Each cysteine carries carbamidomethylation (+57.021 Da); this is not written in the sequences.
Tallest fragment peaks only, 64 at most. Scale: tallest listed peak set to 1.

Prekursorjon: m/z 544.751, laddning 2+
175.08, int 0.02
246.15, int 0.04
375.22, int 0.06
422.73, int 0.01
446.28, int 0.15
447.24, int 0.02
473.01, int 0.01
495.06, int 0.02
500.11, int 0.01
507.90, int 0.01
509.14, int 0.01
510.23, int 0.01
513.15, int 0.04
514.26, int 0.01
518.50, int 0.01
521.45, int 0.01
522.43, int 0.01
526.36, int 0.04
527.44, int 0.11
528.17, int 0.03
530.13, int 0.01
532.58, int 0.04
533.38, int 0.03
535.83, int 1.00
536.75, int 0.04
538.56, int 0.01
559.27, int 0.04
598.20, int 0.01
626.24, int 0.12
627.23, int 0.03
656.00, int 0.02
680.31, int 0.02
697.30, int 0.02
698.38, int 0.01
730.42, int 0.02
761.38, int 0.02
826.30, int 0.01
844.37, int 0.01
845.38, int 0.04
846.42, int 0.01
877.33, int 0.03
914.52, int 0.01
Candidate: QDDGNIAEAR
Assignment confidence: near certain, 99%
PTMs: none
Elemental formula: C42H69N15O19
Theoretical neutral mass: 1087.4894 Da
Matched intensity: 73%
Observed mass: 1087.487 Da
Ions assigned: 535.83 (precursor-H2O++) | 446.28 (y4) | 626.24 (b6-NH3) | 375.22 (y3) | 513.15 (b5-NH3) | 246.15 (y2) | 845.38 (y8) | 559.27 (y5) | 627.23 (b6-NH3 13C) | 697.30 (b7-NH3) | 447.24 (y4 13C) | 846.42 (y8 13C) | 698.38 (b7-NH3 13C) | 514.26 (b5-NH3 13C)

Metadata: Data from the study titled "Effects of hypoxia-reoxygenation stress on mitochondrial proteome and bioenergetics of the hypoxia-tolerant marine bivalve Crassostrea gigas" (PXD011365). organism=Magallana gigas. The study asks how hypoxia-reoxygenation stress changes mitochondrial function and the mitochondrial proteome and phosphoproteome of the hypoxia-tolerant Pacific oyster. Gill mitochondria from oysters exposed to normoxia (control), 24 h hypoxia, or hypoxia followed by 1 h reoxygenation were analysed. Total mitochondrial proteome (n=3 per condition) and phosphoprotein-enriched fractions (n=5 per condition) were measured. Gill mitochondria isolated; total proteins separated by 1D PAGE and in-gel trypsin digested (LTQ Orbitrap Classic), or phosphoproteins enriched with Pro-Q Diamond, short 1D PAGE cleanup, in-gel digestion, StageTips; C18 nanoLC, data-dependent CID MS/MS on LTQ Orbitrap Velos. Experimental condition: material: gill mitochondria; extract: phosphoprotein-enriched mitochondrial proteins. The protease used was trypsin. Fragment masses are of low resolution, good to about 0.5 m/z.